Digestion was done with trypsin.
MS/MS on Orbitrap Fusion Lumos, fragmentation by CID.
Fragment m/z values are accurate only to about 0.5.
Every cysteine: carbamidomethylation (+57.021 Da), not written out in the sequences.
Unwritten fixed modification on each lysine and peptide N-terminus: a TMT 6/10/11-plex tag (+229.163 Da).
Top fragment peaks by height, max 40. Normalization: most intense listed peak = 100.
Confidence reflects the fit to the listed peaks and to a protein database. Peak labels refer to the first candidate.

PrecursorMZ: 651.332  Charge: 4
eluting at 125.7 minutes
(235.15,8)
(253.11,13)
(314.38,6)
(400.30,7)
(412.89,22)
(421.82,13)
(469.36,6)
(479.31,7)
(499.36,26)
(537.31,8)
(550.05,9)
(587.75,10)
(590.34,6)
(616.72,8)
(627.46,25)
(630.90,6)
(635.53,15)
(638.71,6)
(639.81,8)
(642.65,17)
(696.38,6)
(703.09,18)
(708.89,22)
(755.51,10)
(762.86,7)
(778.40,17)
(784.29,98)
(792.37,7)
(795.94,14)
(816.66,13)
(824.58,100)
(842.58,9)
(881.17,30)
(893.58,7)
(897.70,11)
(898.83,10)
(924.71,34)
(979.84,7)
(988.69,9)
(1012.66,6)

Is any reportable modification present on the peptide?
Yes, list oxidation on M13.

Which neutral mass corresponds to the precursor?
Computed: 2601.299 Da. Method: (m/z − 1.00728) × 4.

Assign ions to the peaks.
y_2	253.11
y_4	479.31
y_11^2+	703.09
y_12^2+	795.94
y_13^2+	824.58
y_13^3+	550.05
y_14^2+	881.17
y_14^3+	587.75
y_15^2+	924.71
y_15^3+	616.72
y_16^2+	988.69
b_2	400.30
b_3	499.36
b_4	627.46
b_5	755.51
b_6	842.58
b_6^2+	421.82
b_8	1012.66
b_18^3+	784.29
b_19^3+	816.66
y_2-H2O	235.15
y_5-H2O	590.34
b_16^3+ or b_11-H2O^2+	708.89

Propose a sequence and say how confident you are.
* LGVQQSLGWVHYM[Oxidation]IHEPEPH | confident, 99%

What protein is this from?
Cyclin-dependent kinases regulatory subunit 2 (CKS2, P33552), residues 46 to 65.

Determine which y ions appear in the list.
y2, y4, y11, y12, y13, y14, y15 and y16.